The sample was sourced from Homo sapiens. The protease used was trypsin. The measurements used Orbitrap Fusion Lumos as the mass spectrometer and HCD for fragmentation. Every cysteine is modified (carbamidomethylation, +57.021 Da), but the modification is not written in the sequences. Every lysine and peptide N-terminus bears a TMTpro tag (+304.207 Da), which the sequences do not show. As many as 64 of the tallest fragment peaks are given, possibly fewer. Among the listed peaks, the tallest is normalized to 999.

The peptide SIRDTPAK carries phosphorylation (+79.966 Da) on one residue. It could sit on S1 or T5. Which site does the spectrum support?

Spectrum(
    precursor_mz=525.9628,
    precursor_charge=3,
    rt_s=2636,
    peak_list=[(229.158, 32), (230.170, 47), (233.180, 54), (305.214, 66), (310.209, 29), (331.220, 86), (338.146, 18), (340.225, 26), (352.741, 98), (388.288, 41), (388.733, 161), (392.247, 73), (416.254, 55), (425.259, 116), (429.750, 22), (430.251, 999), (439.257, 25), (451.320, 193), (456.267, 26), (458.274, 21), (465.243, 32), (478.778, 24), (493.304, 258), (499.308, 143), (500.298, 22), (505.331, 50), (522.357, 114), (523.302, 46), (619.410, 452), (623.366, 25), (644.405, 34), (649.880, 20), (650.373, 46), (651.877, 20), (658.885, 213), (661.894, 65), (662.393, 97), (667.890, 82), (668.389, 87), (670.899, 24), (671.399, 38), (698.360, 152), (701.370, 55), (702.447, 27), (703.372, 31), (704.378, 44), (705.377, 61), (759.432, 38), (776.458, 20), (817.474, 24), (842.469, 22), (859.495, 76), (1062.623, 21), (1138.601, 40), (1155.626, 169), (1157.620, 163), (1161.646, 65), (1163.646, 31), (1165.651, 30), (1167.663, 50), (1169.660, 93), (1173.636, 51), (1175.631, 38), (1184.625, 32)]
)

The modification resides on T5; written in full, SIRDT[+79.9663]PAK. T5 fits b3^2 at 331.220, b4^2 at 388.733 and b1 at 392.247; the alternative, S1, fails to.

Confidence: 99%
Assigned peaks: 451.320 = y1; 522.357 = y2; 619.410 = y3; 310.209 = y3^2; 392.247 = b1; 505.331 = b2; 331.220 = b3^2; 776.458 = b4; 388.733 = b4^2; 702.447 = y4-H3PO4; 817.474 = y5-H3PO4; 644.405 = b3-NH3; 759.432 = b4-NH3; 859.495 = b5-H3PO4; 430.251 = b5-H3PO4^2; 478.778 = b6-H3PO4^2; 493.304 = precursor-H3PO4^3; 305.214 = tag ion